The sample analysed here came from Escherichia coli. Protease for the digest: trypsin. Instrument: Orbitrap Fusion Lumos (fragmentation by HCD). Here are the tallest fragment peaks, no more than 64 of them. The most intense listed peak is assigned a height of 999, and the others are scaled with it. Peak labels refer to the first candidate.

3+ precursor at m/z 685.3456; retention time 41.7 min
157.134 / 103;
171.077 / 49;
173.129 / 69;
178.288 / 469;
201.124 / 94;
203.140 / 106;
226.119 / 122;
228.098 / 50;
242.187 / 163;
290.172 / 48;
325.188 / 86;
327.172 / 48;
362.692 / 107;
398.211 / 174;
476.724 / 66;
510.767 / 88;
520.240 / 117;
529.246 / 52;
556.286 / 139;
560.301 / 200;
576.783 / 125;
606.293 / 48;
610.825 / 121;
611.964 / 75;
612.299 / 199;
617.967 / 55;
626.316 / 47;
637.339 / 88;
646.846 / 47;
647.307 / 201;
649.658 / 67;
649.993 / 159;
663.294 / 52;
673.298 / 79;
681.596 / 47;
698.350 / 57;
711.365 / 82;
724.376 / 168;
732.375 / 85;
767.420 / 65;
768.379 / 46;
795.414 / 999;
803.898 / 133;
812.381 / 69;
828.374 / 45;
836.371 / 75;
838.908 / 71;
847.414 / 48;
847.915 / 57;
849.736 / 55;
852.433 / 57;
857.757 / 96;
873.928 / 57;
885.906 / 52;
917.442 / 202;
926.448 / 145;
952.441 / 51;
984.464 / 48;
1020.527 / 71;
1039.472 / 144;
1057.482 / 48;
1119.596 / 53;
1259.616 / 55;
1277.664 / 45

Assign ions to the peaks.
y2+ +LA: 203.14
y3+ +S: 290.17
y13+: 1259.62
b6+: 556.29
b7++ +P: 327.17
b8+ +A: 724.38
b8++: 362.69
b9+ +A: 795.41
b9++: 398.21
b11+ +PQ: 1020.53
b11++: 510.77
b12+ +V: 1119.60
b12++: 560.30
b13++ +T: 610.83
b16++ +AED: 768.38
b17++ +A: 803.90
b18++ +S: 847.41
b20++ +AS: 926.45
b14-H2O++: 637.34
b18-NH3++: 838.91
b19-H2O++: 873.93
b20-H2O++: 917.44
a9+: 767.42
internal VT-CO: 173.13
internal VT: 201.12
internal PQ: 226.12
internal PQV: 325.19
internal PQVTAE: 626.32
b18++ isotope: 847.92

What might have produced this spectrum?
RAAGEAPAAPQVTAEDASASLA (confidence 0.99)

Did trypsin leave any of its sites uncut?
1 left uncut: after R1.

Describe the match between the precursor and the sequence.
Referenced to the computed m/z of 685.3431, the error is +3.6 ppm.

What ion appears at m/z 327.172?
The identity of the m/z 327.172 peak is b7++: the first 7 residues (RAAGEAP), charge 2+.

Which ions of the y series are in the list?
y2, y3 and y13.